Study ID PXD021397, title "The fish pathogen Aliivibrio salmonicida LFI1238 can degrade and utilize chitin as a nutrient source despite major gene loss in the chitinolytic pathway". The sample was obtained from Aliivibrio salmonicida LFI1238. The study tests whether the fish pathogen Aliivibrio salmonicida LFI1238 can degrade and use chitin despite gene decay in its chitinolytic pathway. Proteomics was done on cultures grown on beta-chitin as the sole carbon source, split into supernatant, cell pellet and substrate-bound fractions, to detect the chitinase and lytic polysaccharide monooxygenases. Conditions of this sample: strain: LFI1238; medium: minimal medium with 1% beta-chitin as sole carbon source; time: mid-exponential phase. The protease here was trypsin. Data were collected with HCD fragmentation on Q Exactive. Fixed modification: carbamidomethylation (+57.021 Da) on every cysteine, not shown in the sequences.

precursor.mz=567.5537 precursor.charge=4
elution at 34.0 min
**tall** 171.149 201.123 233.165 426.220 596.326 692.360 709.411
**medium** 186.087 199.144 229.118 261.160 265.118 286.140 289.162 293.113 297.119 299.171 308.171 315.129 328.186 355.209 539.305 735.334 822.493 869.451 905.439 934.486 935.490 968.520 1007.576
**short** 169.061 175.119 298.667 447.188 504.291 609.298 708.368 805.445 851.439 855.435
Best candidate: LFLGHATEVYEGQIIGIHNR (0.99)
Modified residues: none
Precursor mass error: -0.1 ppm
Cleavages seen: 11 of 19
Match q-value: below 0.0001
Species: Aliivibrio salmonicida
Neutral mass: 2266.186 Da
Fragment annotation: 175.119: y1 | 186.087: internal GQ | 201.123: internal EV-CO | 229.118: internal EV | 233.165: a2 | 261.160: b2 | 265.118: internal YE-CO | 289.162: y2 | 293.113: internal YE | 297.119: internal EGQ-H2O | 298.667: y5++ | 299.171: internal GQI | 308.171: internal LGH | 315.129: internal EGQ | 355.209: y6++ | 426.220: y3 | 504.291: y9++ | 539.305: y4 | 596.326: y5 | 709.411: y6 | 822.493: y7 | 851.439: b8-H2O | 869.451: b8 | 968.520: b9 | 1007.576: y9
Further peaks fit a co-eluting peptide: VVEIPSDFVK (2+, m/z 566.82): 199.144: b2 | 328.186: b3 | 692.360: y6 | 805.445: y7 | 934.486: y8